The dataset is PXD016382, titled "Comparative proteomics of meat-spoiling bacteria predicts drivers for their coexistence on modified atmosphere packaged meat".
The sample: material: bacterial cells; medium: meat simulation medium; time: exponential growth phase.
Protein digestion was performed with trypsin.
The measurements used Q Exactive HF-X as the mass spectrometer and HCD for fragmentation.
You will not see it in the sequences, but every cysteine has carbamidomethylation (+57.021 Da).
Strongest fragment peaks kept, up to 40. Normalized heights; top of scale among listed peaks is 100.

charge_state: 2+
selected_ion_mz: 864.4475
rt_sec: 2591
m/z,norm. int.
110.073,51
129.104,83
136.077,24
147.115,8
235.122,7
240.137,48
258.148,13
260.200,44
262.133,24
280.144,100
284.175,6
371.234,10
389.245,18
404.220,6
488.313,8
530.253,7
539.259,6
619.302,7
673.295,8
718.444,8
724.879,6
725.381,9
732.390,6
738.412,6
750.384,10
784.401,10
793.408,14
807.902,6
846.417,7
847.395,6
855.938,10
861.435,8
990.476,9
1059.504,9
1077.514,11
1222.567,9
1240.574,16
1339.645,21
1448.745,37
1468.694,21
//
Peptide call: AAHPNQLEESYVEKI
Assignment confidence: very high
Also possible: none close
Share of listed intensity explained: 79% | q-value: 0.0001 | Protein match: tRNA (Adenosine(37)-N6)-threonylcarbamoyltransferase complex dimerization subunit type 1 TsaB (tsaB, A0AAW9K3N9) | Protein positions: 228-242 | Species: Carnobacterium maltaromaticum | Measured neutral mass: 1726.880 Da | Order not fixed by the main ion series: P4-Q6, K14-I15
Annotation: b(3) = 280.144; Imm-H = 110.073; int. EK-18 = 240.137; y(2) = 260.200; y(12) = 1448.745; Imm-Y = 136.077; b(3)-18 = 262.133; b(12) = 1339.645; b(13) = 1468.694; y(3) = 389.245; b(11) = 1240.574; y(13)(2+) = 793.408; int. EK = 258.148; b(10) = 1077.514; parent-17(2+) = 855.938; y(3)-18 = 371.234; y(13)-18(2+) = 784.401; b(11)-18 = 1222.567; b(9) = 990.476; b(10)-18 = 1059.504; y(12)(2+) M+1 = 725.381; b(8) = 861.435; y(4) = 488.313; int. HP = 235.122; b(10)-18(2+) = 530.253; b(6) = 619.302; b(7) = 732.390; b(10)(2+) = 539.259; y(12)(2+) = 724.879; y(6) = 738.412